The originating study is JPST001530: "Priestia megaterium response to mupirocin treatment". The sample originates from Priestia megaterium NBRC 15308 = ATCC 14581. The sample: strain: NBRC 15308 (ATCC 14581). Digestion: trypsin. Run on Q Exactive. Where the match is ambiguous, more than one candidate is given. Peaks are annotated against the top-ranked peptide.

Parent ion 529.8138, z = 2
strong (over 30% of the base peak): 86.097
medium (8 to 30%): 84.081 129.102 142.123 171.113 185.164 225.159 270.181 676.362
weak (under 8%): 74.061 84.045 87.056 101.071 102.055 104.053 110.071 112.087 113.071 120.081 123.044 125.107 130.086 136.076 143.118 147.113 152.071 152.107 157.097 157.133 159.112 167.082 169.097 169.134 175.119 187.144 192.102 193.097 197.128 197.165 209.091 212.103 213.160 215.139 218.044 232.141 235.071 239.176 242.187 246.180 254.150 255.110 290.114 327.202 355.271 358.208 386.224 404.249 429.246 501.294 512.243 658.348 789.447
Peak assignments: y1+ at 147.113 | y2+ at 246.180 | y4+ at 404.249 | y7+ at 676.362 | y8+ at 789.447 | b2+ at 171.113 | b3+ at 270.181 | y1-H2O+ at 129.102 | y1-NH3+ at 130.086 | y7-H2O+ at 658.348 | y8-H2O++ at 386.224 | a2+ at 143.118 | a3+ at 242.187 | int GV at 157.097 | int VI-CO at 185.164 | int VI at 213.160 | int GVIG at 327.202 | T immonium at 74.061 | K-NH3 immonium at 84.081 | L/I immonium at 86.097 | N immonium at 87.056
Interpretation: IGVIGTNGTVK
P(correct): 0.99
Modifications: none
Chemical formula: C46H83N13O15
Intensity explained: 62%
Bond coverage: 6 of 10
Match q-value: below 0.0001
Protein match: Glutamate racemase (murI, A0A0B6ARD2)
Measured neutral mass: 1057.613 Da
Order not fixed by the main ion series: I1-G2, G5-N7, G8-T9